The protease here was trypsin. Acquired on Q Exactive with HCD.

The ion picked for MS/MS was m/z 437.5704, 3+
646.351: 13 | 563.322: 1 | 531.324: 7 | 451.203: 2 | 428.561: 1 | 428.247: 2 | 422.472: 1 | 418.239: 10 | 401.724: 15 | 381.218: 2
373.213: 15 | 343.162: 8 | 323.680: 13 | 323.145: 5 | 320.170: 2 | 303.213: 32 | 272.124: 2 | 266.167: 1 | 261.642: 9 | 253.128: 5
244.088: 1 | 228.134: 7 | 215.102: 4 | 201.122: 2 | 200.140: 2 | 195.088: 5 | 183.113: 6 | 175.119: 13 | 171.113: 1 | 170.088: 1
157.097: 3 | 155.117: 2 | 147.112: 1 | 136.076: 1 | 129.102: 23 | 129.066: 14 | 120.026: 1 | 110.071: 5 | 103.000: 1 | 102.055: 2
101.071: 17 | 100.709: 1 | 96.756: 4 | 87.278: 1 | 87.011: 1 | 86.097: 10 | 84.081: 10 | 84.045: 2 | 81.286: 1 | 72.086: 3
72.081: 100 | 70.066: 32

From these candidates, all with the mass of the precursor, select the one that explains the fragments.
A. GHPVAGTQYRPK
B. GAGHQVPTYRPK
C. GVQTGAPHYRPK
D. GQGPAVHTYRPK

Choice B (GAGHQVPTYRPK).

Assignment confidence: very likely
Identified fragments: y1 at 147.11; y4 at 563.32; y6 2+ at 381.22; b2 at 129.07; b4 at 323.15; b5 at 451.20; y1-H2O at 129.10; a2 at 101.07; int(GH) at 195.09; int(QV-CO) at 200.14; int(QV) at 228.13; int(YR) at 320.17; imm. P at 70.07; imm. V at 72.08; imm. Q-NH3 at 84.05; imm. K-NH3 at 84.08; imm. H at 110.07; imm. Y at 136.08